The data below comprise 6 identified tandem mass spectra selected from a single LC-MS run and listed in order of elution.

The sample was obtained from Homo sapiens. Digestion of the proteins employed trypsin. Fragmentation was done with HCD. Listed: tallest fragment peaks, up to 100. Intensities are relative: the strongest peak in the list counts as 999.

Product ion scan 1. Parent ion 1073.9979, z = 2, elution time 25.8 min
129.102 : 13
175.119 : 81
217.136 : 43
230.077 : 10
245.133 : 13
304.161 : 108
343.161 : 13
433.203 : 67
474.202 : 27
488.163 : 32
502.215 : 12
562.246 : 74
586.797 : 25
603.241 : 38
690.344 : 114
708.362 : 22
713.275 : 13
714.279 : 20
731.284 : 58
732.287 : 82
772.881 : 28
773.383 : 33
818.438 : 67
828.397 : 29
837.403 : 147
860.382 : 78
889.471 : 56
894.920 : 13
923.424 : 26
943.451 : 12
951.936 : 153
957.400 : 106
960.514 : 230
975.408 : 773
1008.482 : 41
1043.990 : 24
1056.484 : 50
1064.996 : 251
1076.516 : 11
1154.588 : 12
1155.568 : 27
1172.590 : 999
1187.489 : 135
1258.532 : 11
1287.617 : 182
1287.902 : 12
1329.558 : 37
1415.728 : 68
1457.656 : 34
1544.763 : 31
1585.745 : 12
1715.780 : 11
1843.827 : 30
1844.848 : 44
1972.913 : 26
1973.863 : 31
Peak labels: 175.12 (y1); 304.16 (y2); 433.20 (y3); 562.25 (y4); 690.34 (y5); 818.44 (y6); 889.47 (y7); 960.51 (y8); 1172.59 (y10); 586.80 (y10^2+); 1287.62 (y11); 1415.73 (y12); 708.36 (y12^2+); 1544.76 (y13); 772.88 (y13^2+); 837.40 (y14^2+); 894.92 (y15^2+); 923.42 (y16^2+); 951.94 (y17^2+); 1008.48 (y18^2+); 245.13 (b2); 474.20 (b5); 603.24 (b6); 732.29 (b7); 860.38 (b8); 975.41 (b9); 1187.49 (b11); 1258.53 (b12); 1329.56 (b13); 1457.66 (b14); 1585.75 (b15); 1843.83 (b17); 1154.59 (y10-H2O); 1155.57 (y10-NH3); 828.40 (y14-H2O^2+); 714.28 (b7-H2O); 957.40 (b9-H2O); 217.14 (a2); 1065.00 (precursor-H2O^2+); 230.08 (int. GGD); 343.16 (int. LGGD); 502.22 (int. DEEK); 773.38 (y13^2+ 13C)
Top candidate: MLGGDEEKDPDAAKKEEER
Estimated probability: 0.99
Protein's organism: Homo sapiens

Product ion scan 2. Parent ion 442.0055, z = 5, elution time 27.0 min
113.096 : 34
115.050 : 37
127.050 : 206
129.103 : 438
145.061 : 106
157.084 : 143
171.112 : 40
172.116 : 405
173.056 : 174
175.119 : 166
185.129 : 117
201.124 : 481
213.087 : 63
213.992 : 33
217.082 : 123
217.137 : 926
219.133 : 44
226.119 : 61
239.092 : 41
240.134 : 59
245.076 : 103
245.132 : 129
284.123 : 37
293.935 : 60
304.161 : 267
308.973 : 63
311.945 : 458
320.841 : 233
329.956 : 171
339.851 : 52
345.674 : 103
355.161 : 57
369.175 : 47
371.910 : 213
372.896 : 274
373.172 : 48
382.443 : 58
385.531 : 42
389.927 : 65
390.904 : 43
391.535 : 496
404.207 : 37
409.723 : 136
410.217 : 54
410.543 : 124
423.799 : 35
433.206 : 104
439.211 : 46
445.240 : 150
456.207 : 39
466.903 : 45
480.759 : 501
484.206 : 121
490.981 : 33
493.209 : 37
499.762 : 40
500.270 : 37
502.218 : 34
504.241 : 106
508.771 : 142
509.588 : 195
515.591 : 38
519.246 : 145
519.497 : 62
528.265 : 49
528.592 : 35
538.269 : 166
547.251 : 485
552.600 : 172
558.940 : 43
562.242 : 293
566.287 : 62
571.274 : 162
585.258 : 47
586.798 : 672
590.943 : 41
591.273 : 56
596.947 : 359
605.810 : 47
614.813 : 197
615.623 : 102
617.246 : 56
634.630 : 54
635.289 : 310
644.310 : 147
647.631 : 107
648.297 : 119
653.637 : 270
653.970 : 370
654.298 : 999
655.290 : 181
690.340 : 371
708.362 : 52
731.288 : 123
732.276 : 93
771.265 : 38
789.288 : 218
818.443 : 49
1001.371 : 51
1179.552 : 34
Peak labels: 175.12 (y1); 304.16 (y2); 433.21 (y3); 562.24 (y4); 690.34 (y5); 345.67 (y5^2+); 818.44 (y6); 409.72 (y6^2+); 445.24 (y7^2+); 480.76 (y8^2+); 320.84 (y8^3+); 538.27 (y9^2+); 586.80 (y10^2+); 391.54 (y10^3+); 644.31 (y11^2+); 708.36 (y12^2+); 515.59 (y13^3+); 596.95 (y15^3+); 240.13 (b2-CH4SO); 284.12 (int. PDA); 355.16 (int. PDAA); 373.17 (int. EKD); 456.21 (int. KDPD); 502.22 (int. DEEK)
Top candidate: [+43.0058]-M[+15.9949]LGGDEEKDPDAAKKEEER
Estimated probability: 0.99
Protein's organism: Homo sapiens

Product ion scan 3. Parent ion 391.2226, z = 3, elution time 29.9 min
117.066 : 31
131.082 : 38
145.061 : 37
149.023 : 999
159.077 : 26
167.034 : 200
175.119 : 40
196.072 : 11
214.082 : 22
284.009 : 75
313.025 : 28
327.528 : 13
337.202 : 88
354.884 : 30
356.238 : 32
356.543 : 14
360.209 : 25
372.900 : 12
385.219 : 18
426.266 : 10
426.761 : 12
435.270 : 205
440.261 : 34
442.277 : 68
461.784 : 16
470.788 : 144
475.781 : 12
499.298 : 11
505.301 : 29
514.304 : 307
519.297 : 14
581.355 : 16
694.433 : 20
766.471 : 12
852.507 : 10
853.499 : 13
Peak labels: 175.12 (y1); 442.28 (y4); 356.24 (y6^2+); 435.27 (y8^2+); 470.79 (y9^2+); 514.30 (y10^2+); 145.06 (b2); 581.36 (y5-NH3); 694.43 (y6-NH3); 852.51 (y8-NH3); 426.27 (y8-H2O^2+); 461.78 (y9-H2O^2+); 505.30 (y10-H2O^2+); 214.08 (b3-H2O); 117.07 (a2); 385.22 (precursor-H2O^3+)
Top candidate: GSSASALRPGLR
Estimated probability: 0.99
Protein's organism: Homo sapiens

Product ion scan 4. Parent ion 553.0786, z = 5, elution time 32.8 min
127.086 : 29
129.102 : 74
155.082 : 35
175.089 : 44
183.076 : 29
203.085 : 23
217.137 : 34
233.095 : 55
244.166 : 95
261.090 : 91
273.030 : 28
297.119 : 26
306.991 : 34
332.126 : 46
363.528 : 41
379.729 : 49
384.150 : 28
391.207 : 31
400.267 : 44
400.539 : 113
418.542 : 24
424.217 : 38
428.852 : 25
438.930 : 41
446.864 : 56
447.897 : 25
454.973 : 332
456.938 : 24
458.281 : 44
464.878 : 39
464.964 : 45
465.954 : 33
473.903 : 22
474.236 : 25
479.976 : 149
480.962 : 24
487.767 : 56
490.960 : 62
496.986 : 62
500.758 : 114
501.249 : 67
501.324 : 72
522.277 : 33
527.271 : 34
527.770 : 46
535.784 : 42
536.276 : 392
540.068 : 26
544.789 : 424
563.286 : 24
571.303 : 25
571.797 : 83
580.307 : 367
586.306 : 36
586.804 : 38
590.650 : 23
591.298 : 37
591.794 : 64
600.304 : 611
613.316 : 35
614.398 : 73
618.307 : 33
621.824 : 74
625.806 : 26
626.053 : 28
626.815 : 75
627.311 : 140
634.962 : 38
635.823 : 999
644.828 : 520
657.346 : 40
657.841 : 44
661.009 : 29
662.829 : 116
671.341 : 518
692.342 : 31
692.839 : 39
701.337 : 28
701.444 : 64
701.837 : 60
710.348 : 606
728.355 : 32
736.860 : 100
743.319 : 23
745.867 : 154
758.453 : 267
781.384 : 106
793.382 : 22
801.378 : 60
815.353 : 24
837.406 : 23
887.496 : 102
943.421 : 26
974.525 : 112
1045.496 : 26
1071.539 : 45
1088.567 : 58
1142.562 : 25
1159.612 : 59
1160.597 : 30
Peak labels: 244.17 (y2); 400.27 (y3); 614.40 (y5); 758.45 (y7); 379.73 (y7^2+); 887.50 (y8); 974.53 (y9); 487.77 (y9^2+); 1088.57 (y10); 544.79 (y10^2+); 363.53 (y10^3+); 1159.61 (y11); 580.31 (y11^2+); 644.83 (y12^2+); 710.35 (y13^2+); 473.90 (y13^3+); 745.87 (y14^2+); 781.38 (y15^2+); 1045.50 (y20^2+); 129.10 (b2^2+); 500.76 (b8^2+); 1071.54 (b9); 536.28 (b9^2+); 600.30 (b10^2+); 400.54 (b10^3+); 635.82 (b11^2+); 424.22 (b11^3+); 671.34 (b12^2+); 447.90 (b12^3+); 736.86 (b13^2+); 801.38 (b14^2+); 535.78 (y10-H2O^2+); 571.30 (y11-H2O^2+); 571.80 (y11-NH3^2+); 701.34 (y13-H2O^2+); 701.84 (y13-NH3^2+); 527.27 (b9-H2O^2+); 591.30 (b10-H2O^2+); 591.79 (b10-NH3^2+); 626.82 (b11-H2O^2+); 627.31 (b11-NH3^2+); 662.83 (b12-NH3^2+); 728.36 (b13-NH3^2+); 175.09 (int. AM-CO); 203.09 (int. AM); 233.10 (int. ME-CO); 261.09 (int. ME); 332.13 (int. AME); 474.24 (y13^3+ 13C); 527.77 (b9-H2O^2+ 13C)
Top candidate: KKEEREAEAQAAMEANSEGSLTRPK as its M+1 isotope
Estimated probability: 0.90
Protein's organism: Homo sapiens

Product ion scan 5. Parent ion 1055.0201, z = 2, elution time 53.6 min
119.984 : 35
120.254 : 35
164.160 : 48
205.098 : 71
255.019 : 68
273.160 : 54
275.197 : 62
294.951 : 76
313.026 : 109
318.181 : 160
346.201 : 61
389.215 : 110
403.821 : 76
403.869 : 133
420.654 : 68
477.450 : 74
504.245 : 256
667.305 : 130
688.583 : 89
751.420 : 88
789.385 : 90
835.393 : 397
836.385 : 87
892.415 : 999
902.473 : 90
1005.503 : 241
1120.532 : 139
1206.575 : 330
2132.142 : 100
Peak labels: 389.22 (y3); 504.25 (y4); 667.31 (y5); 835.39 (y7); 892.42 (y8); 1005.50 (y9); 1206.58 (y11); 205.10 (b2); 318.18 (b3); 789.39 (b7); 902.47 (b8)
Top candidate: FGLLDQDLSNIGPAYDNQK as its M+1 isotope
Estimated probability: 0.90
Protein's organism: Homo sapiens

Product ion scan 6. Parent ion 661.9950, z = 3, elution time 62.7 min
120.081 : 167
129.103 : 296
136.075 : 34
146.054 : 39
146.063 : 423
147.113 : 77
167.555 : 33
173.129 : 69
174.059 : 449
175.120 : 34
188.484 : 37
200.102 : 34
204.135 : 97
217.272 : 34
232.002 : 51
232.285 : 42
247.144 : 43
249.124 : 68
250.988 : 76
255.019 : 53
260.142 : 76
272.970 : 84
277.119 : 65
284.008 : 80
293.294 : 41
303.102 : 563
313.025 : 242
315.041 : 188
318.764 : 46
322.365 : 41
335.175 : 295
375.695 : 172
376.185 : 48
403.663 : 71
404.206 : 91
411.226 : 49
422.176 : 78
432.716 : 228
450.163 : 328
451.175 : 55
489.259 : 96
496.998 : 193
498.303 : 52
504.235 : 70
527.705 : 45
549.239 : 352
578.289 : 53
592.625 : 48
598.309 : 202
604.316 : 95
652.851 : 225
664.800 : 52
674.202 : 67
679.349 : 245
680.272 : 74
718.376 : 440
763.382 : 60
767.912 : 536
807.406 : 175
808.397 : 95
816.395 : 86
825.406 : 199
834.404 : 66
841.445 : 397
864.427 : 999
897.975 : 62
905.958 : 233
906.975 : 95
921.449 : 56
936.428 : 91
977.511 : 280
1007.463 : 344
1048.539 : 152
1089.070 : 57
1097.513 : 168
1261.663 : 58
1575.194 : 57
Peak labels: 147.11 (y1); 204.14 (y2); 335.18 (y3); 679.35 (y6); 375.70 (y7^2+); 807.41 (y8); 404.21 (y8^2+); 864.43 (y9); 432.72 (y9^2+); 977.51 (y10); 489.26 (y10^2+); 1048.54 (y11); 652.85 (y13^2+); 718.38 (y14^2+); 767.91 (y15^2+); 841.45 (y16^2+); 905.96 (y17^2+); 604.32 (y17^3+); 174.06 (b1); 303.10 (b2); 549.24 (b4); 680.27 (b5); 936.43 (b7); 1007.46 (b8); 504.24 (b8^2+); 825.41 (b15^2+); 129.10 (y1-H2O); 816.40 (b15-H2O^2+); 146.06 (a1); 422.18 (a3); 200.10 (int. QA); 247.14 (int. FV); 249.12 (int. EF-CO); 260.14 (int. MK); 277.12 (int. EF); 376.19 (int. EFV); 120.08 (immonium F)
Top candidate: [+42.0106]-MEFVMKQALGGATKDMGK
Estimated probability: 0.99
Protein's organism: Homo sapiens